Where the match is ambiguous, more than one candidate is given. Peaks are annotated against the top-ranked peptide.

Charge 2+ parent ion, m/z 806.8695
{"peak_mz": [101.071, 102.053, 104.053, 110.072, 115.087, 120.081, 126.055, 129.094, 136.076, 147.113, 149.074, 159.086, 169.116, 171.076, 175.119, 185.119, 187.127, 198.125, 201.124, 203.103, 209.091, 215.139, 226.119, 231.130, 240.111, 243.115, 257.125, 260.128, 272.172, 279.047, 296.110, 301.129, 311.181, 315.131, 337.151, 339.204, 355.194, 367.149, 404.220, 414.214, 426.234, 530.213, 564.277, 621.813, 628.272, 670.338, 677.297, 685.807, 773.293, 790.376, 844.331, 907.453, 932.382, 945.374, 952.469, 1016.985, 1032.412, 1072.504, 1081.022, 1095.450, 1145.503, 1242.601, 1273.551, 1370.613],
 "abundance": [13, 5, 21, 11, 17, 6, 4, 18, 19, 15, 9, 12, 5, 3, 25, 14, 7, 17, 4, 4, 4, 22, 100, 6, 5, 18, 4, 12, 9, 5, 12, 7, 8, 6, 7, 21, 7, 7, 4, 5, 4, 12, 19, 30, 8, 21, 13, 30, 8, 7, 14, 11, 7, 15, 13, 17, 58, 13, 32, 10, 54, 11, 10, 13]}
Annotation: {"immonium Q": 101.07, "immonium Y": 136.08, "y1": 147.11, "a2": 215.14, "y2": 296.11, "int ANE": 315.13, "int PQI": 339.20, "y3": 367.15, "int PQIS": 426.23, "y4": 530.21, "y11-H2O(2+)": 628.27, "y12-NH3(2+)": 677.30, "y12(2+)": 685.81, "y6": 773.29, "y7": 844.33, "y8": 945.37, "y9": 1032.41, "y10": 1145.50, "y11": 1273.55, "y12": 1370.61}
Candidate: LEPQISTANEYAC[Methylthio]K
Posterior probability: 0.99
Close rivals: n/a
Molecular formula: C68H109N17O24S2
Monoisotopic mass: 1611.7273 Da
Cleavages seen: 11 of 13
Precursor neutral mass: 1611.724 Da
Stretches of unproven order: L1-E2, N9-E10

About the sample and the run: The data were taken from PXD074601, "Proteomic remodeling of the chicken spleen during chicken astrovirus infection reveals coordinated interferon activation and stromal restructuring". The sample was taken from Gallus gallus. Digest: trypsin. Measured on Q Exactive.